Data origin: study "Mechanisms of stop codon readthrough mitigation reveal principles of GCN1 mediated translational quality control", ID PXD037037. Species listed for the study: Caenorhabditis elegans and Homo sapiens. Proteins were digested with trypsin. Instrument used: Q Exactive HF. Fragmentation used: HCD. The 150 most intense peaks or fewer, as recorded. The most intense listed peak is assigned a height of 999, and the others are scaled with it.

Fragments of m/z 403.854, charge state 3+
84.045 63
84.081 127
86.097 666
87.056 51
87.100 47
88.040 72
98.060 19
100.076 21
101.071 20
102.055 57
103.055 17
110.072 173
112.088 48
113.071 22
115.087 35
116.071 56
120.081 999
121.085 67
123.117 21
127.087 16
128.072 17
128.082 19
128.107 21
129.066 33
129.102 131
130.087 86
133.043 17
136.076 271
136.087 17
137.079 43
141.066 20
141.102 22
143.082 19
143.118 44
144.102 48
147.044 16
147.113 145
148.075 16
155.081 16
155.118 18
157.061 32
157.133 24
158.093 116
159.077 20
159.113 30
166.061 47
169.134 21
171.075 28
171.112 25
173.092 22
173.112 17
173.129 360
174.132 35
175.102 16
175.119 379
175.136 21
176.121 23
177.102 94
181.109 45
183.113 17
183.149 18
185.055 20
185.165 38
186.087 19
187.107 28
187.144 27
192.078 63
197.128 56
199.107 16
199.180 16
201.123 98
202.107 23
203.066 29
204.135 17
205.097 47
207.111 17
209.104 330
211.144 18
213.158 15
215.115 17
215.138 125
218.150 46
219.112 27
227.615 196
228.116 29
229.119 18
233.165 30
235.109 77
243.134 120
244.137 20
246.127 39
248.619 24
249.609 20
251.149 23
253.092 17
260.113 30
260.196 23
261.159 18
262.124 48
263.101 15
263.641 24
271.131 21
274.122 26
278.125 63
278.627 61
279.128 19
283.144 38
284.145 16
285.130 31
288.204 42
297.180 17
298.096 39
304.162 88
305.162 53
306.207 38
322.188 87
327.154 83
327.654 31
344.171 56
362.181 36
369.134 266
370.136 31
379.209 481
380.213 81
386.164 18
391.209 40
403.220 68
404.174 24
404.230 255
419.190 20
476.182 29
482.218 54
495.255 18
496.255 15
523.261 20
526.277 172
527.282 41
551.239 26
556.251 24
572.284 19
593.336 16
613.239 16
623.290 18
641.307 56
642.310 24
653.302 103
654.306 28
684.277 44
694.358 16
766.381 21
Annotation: 175.119 = y1, 322.188 = y2, 379.209 = y3, 526.277 = y4, 263.641 = y4(2+), 641.307 = y5, 209.104 = b2, 369.134 = b3, 482.218 = b4, 285.130 = b5(2+), 684.277 = b6, 158.093 = y1-17, 305.162 = y2-17, 362.181 = y3-17, 623.290 = y5-18, 551.239 = b5-18, 181.109 = a2, 173.129 = int(LS-28), 177.102 = int(FG-28), 183.113 = int(LS-18), 185.055 = int(SD-18), 201.123 = int(LS), 203.066 = int(SD), 205.097 = int(FG), 235.109 = int(DF-28), 246.127 = int(C(cam)L-28), 263.101 = int(DF), 274.122 = int(C(cam)L), 298.096 = int(HC(cam)), 476.182 = int(C(cam)LSD), 86.097 = L/I immonium, 88.040 = D immonium, 110.072 = H immonium, 112.088 = R-17 immonium, 120.081 = F immonium, 133.043 = C(cam) immonium, 87.100 = L/I immonium iso1, 121.085 = F immonium iso1, 174.132 = int(LS-28) iso1, 176.121 = y1 iso1, 370.136 = b3 iso1, 380.213 = y3 iso1, 527.282 = y4 iso1, 642.310 = y5 iso1
Hits: {"AHC(cam)LSDFGFR": 0.99}
Theoretical neutral mass: 1208.5397 Da; Explained intensity: 56%; Backbone bonds with an ion: 8 of 9; Protein: NADH dehydrogenase [ubiquinone] 1 alpha subcomplex subunit 9, mitochondrial (nduf-9, Q9N3H3); Residues: 300-309